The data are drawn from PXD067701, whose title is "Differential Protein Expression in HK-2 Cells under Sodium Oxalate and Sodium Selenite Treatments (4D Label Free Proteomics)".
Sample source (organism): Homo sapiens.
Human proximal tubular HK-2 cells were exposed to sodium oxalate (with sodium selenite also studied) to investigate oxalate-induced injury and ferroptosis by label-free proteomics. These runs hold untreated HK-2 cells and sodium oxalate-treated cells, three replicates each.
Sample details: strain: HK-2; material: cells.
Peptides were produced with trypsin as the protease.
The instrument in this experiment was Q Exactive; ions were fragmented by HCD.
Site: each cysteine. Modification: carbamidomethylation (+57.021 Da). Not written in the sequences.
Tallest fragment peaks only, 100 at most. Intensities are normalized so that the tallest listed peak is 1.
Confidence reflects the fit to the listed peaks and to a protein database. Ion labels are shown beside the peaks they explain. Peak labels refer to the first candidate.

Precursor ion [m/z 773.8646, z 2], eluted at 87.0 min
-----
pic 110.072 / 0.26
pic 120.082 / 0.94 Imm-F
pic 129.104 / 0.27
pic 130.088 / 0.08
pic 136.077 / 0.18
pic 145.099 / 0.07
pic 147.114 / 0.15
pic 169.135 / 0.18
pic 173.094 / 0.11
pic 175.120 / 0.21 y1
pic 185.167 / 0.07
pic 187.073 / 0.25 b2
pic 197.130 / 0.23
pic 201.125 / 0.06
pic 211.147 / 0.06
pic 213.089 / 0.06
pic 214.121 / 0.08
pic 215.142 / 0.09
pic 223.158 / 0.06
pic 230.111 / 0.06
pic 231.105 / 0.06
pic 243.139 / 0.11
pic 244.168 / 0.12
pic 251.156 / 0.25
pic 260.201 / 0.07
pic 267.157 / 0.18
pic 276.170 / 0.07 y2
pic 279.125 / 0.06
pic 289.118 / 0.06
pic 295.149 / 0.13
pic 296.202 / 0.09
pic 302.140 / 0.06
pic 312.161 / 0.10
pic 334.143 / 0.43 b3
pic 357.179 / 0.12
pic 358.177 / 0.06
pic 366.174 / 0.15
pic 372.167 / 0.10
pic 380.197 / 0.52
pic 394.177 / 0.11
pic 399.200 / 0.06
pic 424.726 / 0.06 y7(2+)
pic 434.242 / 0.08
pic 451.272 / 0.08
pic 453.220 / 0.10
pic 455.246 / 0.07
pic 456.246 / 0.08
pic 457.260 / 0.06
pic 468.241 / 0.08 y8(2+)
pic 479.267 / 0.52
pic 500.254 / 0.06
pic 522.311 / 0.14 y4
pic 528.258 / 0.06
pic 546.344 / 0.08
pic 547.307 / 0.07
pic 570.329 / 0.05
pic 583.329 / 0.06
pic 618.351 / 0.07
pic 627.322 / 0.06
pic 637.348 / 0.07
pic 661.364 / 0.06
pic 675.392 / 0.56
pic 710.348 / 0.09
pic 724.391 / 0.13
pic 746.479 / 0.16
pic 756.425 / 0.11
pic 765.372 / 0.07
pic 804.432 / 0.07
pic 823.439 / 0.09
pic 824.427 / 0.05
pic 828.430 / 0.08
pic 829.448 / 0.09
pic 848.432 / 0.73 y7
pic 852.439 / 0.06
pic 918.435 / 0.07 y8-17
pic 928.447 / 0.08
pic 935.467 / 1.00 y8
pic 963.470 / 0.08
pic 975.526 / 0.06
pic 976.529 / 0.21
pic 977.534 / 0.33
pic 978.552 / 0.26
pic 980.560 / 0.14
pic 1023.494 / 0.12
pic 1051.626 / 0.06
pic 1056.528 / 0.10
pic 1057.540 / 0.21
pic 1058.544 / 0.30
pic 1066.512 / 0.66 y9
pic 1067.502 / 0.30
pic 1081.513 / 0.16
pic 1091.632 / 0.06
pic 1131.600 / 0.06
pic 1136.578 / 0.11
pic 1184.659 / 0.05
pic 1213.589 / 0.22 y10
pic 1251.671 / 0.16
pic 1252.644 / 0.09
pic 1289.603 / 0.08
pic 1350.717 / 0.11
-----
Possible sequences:
1. GEFFMSPNDFVTR: firm, 99%
Modified residues: none
Chemical formula: C70H99N17O21S
Theoretical neutral mass: 1545.6922 Da
Precursor mass error: +14.5 ppm
Matched intensity: 31%
Bond coverage: 8 of 12
Protein: Electrogenic aspartate/glutamate antiporter SLC25A13, mitochondrial (SLC25A13, Q9UJS0)
Protein positions: 31-43
Specificity: one end was not made by the enzyme